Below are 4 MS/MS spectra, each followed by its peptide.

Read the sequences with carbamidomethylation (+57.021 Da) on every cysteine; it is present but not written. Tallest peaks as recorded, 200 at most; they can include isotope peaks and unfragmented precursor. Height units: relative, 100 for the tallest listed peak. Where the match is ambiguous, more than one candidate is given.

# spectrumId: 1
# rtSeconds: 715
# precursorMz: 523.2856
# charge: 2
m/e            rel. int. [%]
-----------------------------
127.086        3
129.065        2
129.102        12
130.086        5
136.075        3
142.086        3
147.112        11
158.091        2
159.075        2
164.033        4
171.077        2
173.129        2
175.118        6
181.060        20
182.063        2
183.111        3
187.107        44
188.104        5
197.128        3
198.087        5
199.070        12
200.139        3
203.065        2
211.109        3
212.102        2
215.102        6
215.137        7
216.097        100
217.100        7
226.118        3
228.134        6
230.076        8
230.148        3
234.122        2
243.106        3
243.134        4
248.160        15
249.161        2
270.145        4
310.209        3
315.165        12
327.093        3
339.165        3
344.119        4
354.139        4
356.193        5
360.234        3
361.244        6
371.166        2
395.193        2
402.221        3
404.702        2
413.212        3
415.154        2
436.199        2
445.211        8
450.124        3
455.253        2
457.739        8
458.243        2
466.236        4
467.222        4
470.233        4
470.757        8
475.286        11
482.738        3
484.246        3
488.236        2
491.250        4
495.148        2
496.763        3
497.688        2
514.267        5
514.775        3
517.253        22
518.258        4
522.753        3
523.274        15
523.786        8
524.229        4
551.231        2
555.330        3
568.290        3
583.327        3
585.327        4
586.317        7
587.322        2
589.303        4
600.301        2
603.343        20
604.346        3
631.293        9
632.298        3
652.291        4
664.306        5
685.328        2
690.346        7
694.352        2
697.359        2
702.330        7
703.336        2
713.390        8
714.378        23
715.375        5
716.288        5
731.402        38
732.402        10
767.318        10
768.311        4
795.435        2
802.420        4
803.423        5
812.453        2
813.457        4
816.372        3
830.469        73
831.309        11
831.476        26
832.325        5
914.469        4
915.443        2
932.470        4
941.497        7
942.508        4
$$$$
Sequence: SQVQQNLTK
Confidence: firm, 99%
Molecular formula: C43H76N14O16; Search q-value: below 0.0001
Peak assignments: 129.102 (y1-H2O); 130.086 (y1-NH3); 147.112 (y1); 188.104 (a2); 197.128 (int. LT-H2O); 198.087 (b2-H2O); 199.070 (b2-NH3); 200.139 (int. QV-CO); 215.137 (int. LT); 216.097 (b2); 217.100 (b2 13C); 228.134 (int. QV); 230.148 (y2-H2O); 243.106 (int. QN); 248.160 (y2); 249.161 (y2 13C); 315.165 (b3); 356.193 (int. QVQ); 361.244 (y3); 371.166 (int. QQN); 470.233 (int. VQQN); 475.286 (y4); 484.246 (int. QVQQ); 586.317 (y5-NH3); 587.322 (y5-NH3 13C); 603.343 (y5); 604.346 (y5 13C); 685.328 (b6); 713.390 (y6-H2O); 714.378 (y6-NH3); 715.375 (y6-NH3 13C); 731.402 (y6); 732.402 (y6 13C); 812.453 (y7-H2O); 830.469 (y7); 831.476 (y7 13C); 941.497 (y8-NH3); 942.508 (y8-NH3 13C)

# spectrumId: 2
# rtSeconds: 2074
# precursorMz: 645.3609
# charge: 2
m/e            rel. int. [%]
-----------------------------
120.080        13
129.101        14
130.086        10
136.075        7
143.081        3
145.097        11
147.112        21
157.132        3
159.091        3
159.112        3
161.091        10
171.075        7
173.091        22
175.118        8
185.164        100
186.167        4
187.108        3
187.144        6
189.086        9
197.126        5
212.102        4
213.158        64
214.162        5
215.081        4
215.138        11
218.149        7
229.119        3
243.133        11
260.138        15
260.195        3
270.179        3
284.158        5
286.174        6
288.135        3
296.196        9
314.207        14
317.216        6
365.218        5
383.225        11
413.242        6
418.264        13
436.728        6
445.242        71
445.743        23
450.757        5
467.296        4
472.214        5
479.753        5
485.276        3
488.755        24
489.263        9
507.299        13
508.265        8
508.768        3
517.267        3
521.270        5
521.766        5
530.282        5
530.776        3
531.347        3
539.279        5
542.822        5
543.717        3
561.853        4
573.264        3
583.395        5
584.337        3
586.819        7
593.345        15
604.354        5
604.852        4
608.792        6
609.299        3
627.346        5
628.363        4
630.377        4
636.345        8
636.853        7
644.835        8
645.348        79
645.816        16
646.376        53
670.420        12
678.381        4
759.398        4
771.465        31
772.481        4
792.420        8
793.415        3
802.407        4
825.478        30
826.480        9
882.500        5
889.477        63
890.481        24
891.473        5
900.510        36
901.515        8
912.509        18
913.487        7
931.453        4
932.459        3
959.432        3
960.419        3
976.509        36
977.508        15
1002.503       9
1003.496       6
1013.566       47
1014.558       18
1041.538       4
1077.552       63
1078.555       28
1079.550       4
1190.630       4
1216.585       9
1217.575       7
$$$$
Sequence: VLTSPNM(ox)ITGLK
Confidence: firm, 99%
Molecular formula: C56H100N14O18S; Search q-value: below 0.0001
Peak assignments: 129.101 (y1-H2O); 130.086 (y1-NH3); 147.112 (y1); 161.091 (int. TS-CO); 171.075 (int. TS-H2O); 185.164 (a2); 186.167 (a2 13C); 187.144 (int. LT-CO); 189.086 (int. TS); 197.126 (int. LT-H2O); 212.102 (int. PN); 213.158 (b2); 214.162 (b2 13C); 215.138 (int. LT); 260.195 (y2); 296.196 (b3-H2O); 314.207 (b3); 317.216 (y3); 383.225 (b4-H2O); 413.242 (y8-CH4SO++); 418.264 (y4); 436.728 (y8-NH3++); 445.242 (y8++); 445.743 (y8++ 13C); 479.753 (y9-H2O++); 488.755 (y9++); 531.347 (y5); 539.279 (y10++); 573.264 (int. PNM(ox)IT); 586.819 (y11-H2O++); 636.345 (parent-H2O++); 678.381 (y6); 792.420 (y7); 825.478 (y8-CH4SO); 826.480 (y8-CH4SO 13C); 889.477 (y8); 890.481 (y8 13C); 912.509 (y9-CH4SO); 976.509 (y9); 977.508 (y9 13C); 1077.552 (y10); 1078.555 (y10 13C); 1079.550 (y10 13C2); 1190.630 (y11)

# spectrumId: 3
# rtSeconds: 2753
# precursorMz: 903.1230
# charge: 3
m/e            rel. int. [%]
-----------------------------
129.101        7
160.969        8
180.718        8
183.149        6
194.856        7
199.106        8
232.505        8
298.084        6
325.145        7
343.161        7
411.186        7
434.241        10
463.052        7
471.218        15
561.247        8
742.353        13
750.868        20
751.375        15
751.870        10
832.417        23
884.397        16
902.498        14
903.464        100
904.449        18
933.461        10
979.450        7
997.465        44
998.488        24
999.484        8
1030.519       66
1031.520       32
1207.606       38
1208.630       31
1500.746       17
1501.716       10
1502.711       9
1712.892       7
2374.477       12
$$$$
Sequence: KTSDEPPEIPLPSGTQPTPDSVWTK
Confidence: good, 90%
Molecular formula: C120H187N29O42; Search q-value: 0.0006
Peak assignments: 129.101 (y1-H2O); 199.106 (int. PT); 343.161 (int. PSGT); 411.186 (int. PTPD); 434.241 (y3); 471.218 (int. PSGTQ); 561.247 (b5); 742.353 (y14-NH3++); 750.868 (y14++); 751.375 (y14++ 13C); 832.417 (y7); 884.397 (b8); 933.461 (y8); 997.465 (b9); 1030.519 (y9); 1031.520 (y9 13C); 1207.606 (b11); 1500.746 (y14)

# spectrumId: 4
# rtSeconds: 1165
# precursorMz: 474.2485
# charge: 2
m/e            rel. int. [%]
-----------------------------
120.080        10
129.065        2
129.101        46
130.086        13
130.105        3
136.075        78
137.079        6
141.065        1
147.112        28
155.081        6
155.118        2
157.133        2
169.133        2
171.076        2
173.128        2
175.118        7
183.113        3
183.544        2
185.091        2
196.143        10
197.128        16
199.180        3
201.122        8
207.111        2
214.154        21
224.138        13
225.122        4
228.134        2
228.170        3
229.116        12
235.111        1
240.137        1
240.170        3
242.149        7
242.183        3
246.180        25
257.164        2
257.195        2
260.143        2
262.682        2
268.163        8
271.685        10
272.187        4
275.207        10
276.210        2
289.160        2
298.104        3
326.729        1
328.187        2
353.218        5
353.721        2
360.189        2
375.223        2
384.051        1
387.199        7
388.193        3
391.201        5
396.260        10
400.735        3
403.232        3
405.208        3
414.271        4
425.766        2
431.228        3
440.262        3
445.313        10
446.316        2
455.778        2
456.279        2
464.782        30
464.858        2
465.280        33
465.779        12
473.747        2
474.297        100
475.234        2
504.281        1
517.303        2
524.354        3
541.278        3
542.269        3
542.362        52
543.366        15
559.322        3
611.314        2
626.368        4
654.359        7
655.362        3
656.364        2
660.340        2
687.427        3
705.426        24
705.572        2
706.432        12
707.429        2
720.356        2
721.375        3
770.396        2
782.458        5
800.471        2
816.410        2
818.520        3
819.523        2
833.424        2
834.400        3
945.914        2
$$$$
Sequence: INTDLPM(ox)K
Confidence: good, 90%
Molecular formula: C40H70N10O14S; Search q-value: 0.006
Peak assignments: 129.101 (y1-H2O); 130.086 (y1-NH3); 130.105 (y1-H2O 13C); 147.112 (y1); 228.134 (b2); 391.201 (y3); 504.281 (y4); 656.364 (y6-CH4SO); 720.356 (y6); 770.396 (y7-CH4SO); 834.400 (y7)

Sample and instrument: Sample from Caenorhabditis elegans. Immunoprecipitation-mass spectrometry was used to identify protein components of PGL granules in heat-stressed Caenorhabditis elegans embryos. GFP::PGL-3 was pulled down with GFP-Trap beads from extracts of embryos grown at 26 °C and compared with a GFP-only control pull-down. Sample conditions: material: embryos; treatment: heat stress (26 °C); extract: GFP-Trap immunoprecipitation. enzyme=trypsin. Fragmentation was carried out by HCD, with Orbitrap Exploris 480 as the instrument.